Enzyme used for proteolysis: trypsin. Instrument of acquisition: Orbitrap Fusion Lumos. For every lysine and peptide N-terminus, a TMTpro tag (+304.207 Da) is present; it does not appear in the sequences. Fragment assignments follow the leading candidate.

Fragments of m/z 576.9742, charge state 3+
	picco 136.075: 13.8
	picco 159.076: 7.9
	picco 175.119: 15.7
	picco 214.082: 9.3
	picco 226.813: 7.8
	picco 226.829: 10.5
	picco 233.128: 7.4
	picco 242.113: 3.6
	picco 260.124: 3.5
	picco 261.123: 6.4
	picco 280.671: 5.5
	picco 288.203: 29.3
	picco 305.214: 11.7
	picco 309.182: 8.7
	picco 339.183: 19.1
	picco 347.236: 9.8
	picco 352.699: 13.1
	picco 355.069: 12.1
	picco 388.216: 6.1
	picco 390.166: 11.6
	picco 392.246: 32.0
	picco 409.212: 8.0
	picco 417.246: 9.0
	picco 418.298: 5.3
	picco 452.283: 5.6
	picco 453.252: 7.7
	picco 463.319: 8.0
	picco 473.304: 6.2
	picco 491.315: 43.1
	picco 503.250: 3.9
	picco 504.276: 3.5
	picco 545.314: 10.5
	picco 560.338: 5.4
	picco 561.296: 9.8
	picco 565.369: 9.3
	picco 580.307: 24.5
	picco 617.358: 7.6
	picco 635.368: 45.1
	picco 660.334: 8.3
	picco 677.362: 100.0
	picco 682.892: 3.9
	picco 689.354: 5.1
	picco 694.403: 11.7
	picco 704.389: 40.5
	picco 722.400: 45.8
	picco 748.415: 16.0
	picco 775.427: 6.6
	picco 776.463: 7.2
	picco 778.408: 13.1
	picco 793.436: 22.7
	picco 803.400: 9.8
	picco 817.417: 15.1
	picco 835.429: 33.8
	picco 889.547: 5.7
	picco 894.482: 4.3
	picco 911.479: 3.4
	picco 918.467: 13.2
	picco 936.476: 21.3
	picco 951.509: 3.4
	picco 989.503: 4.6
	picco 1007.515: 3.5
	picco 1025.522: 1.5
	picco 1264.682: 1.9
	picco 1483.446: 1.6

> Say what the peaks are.
677.362: y5, 722.400: b5, 635.368: b4, 491.315: b2, 704.389: b5-H2O, 835.429: y7, 392.246: b1, 288.203: y2, 580.307: y4, 793.436: b6, 936.476: y8, 339.183: y5(2+), 175.119: y1, 817.417: y7-H2O, 136.075: immonium Y, 918.467: y8-H2O, 778.408: y6, 305.214: whole tag, 694.403: a5, 390.166: int. PYE, 417.246: y3, 660.334: y5-NH3, 409.212: y7-H2O(2+), 463.319: a2, 159.076: int. SA, 617.358: b4-H2O, 233.128: int. PY-CO, 775.427: b6-H2O, 261.123: int. PY, 473.304: b2-H2O, 560.338: b3-H2O, 989.503: y9-H2O, 894.482: b7, 503.250: int. PYEL, 242.113: int. SAT-H2O, 1007.515: y9, 260.124: int. SAT, 951.509: b8

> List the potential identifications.
SVSGSATGTPYELR
How sure: 99%
Not ruled out: none found

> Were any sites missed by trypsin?
Zero missed sites.

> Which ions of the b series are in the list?
b1, b2, b4, b5, b6, b7 and b8.